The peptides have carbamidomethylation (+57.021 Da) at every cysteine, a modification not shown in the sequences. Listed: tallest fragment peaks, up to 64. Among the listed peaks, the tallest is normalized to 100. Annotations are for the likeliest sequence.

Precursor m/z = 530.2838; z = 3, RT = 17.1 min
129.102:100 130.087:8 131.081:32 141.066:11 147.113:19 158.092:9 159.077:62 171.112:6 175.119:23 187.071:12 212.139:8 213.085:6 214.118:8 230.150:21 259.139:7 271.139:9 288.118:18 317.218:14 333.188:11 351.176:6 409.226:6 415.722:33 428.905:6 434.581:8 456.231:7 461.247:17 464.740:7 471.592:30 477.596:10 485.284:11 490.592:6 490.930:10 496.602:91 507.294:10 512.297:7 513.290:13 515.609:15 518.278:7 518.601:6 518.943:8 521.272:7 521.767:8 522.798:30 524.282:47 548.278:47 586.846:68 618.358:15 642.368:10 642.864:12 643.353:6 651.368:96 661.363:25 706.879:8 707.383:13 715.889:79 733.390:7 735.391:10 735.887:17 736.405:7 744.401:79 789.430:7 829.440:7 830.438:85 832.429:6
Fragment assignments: 175.119 y1 | 333.188 y3 | 461.247 y4 | 548.278 y5 | 661.363 y6 | 522.798 y9++ | 586.846 y10++ | 651.368 y11++ | 434.581 y11+++ | 715.889 y12++ | 477.596 y12+++ | 744.401 y13++ | 496.602 y13+++ | 159.077 b2 | 288.118 b3 | 158.092 y1-NH3 | 643.353 y6-H2O | 642.368 y11-H2O++ | 706.879 y12-H2O++ | 735.391 y13-H2O++ | 735.887 y13-NH3++ | 141.066 b2-H2O | 456.231 b8-NH3++ | 131.081 a2 | 524.282 prec-H2O+++ | 187.071 int. GE | 642.864 y11-H2O++ 13C | 707.383 y12-H2O++ 13C
Suggested sequence: TGEEKRVQLSQTGR
Certainty: confident, 99%
Mods: none
Molecular formula: C64H113N23O24
Calculated mass: 1587.8329 Da
Residues the ladder does not order: R6-Q8, T12-G13

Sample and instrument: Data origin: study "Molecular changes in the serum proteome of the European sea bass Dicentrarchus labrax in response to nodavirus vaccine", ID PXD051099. The material is from Dicentrarchus labrax. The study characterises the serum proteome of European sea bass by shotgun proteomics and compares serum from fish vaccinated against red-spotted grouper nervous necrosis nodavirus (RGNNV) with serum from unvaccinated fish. Experimental condition: material: blood serum. The proteins underwent trypsin digestion. Acquisition instrument: Orbitrap Exploris 480.